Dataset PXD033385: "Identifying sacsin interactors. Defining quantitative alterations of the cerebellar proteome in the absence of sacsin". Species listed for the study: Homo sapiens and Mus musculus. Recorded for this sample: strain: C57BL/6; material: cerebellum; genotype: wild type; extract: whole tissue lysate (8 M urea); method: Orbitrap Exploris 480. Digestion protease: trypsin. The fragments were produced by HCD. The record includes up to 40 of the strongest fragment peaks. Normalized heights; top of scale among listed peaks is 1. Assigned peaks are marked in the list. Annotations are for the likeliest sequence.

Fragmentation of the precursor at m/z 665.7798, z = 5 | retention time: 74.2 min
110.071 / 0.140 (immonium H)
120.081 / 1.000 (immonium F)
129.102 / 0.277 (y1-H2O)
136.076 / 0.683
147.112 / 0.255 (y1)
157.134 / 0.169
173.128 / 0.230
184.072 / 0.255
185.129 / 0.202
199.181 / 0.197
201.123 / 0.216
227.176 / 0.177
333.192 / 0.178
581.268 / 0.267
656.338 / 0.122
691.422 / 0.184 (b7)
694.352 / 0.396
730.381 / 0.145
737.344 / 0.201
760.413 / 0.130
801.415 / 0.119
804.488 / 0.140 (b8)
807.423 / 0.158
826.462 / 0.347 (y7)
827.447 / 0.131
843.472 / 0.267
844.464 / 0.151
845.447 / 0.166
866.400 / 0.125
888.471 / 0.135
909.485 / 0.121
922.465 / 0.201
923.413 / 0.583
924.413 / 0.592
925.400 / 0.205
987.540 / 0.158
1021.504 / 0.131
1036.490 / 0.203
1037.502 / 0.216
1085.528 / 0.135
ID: LPPNVVAIPDVVQAATGADILVFVVPHQFIGK [60%]
Measured neutral mass: 3323.863 Da